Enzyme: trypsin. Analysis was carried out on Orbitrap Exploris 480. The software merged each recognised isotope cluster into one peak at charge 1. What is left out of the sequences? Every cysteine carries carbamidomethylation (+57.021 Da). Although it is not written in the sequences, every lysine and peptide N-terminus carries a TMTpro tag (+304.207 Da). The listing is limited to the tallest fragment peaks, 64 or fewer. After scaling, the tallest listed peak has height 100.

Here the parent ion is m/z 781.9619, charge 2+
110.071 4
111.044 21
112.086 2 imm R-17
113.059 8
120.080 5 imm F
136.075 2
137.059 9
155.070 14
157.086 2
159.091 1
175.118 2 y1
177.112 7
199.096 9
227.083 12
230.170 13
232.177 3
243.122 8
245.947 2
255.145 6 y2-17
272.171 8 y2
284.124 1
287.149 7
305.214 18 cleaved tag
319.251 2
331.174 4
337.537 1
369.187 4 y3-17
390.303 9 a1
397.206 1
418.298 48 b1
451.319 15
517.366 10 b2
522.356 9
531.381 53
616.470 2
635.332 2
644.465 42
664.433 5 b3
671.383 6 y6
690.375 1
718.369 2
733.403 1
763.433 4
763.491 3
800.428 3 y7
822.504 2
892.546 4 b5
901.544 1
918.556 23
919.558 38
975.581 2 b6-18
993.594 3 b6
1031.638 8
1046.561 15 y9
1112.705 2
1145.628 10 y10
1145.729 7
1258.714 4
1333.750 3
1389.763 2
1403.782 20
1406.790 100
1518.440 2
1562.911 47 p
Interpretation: LVFVETIANPR (99%)
Modified residues: only the fixed ones | Elemental formula: C66[13C]7H120N16[15N]2O19 | Calculated monoisotopic mass: 1561.9153 Da | Intensity explained: 30% | Cleavages seen: 8 of 10 | Residues the ladder does not order: I7-N9